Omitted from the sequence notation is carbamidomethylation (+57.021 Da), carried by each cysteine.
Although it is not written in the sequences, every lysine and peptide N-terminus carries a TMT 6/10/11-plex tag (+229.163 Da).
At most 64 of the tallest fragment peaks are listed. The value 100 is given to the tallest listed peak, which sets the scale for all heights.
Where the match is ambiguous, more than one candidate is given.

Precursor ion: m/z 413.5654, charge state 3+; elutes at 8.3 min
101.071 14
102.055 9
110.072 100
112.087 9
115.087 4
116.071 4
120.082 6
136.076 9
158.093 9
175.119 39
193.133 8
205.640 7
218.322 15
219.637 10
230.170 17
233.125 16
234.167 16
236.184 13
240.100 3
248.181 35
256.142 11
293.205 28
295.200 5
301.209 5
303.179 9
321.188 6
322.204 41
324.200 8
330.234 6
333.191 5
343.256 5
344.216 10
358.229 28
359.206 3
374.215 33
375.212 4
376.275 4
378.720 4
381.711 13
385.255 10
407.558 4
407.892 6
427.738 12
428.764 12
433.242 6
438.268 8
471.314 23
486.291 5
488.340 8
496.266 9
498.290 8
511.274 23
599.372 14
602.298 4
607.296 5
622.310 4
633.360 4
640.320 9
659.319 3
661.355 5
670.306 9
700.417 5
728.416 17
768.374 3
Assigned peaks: {"y_1": 175.119, "y_2": 303.179, "y_3": 374.215, "y_4": 511.274, "y_4 2+": 256.142, "y_5": 640.320, "y_6": 768.374, "b_1": 358.229, "b_2": 471.314, "b_3": 599.372, "b_4": 728.416, "b_5 2+": 433.242, "y_1-NH3": 158.093, "y_5-H2O": 622.310, "a_1": 330.234, "a_4": 700.417, "precursor-H2O 3+": 407.558, "precursor-NH3 3+": 407.892, "imm(Q)": 101.071, "imm(E)": 102.055, "imm(H)": 110.072, "imm(R-NH3)": 112.087, "whole tag": 230.170}
Proposed peptide: QLQEHAQR, confident, 99%
Modifications: only the fixed ones
Elemental formula: C49[13C]4H88N17[15N]O16
Precursor error: +1.1 ppm
Cleavages seen: 7 of 7
Protein: Zinc finger and BTB domain containing 1 (Zbtb1, Q672J3)
Position in protein: 506-513
Observed mass: 1237.674 Da
Order not shown by the fragments: none

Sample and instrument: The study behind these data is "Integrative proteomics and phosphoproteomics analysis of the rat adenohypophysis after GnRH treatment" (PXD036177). The sample comes from Rattus norvegicus. Sample conditions: material: adenohypophysis; multiplexed conditions: negative control and GnRH (gonadorelin) treated. The enzyme used for digestion was trypsin. Spectra were recorded on Q Exactive HF using HCD fragmentation.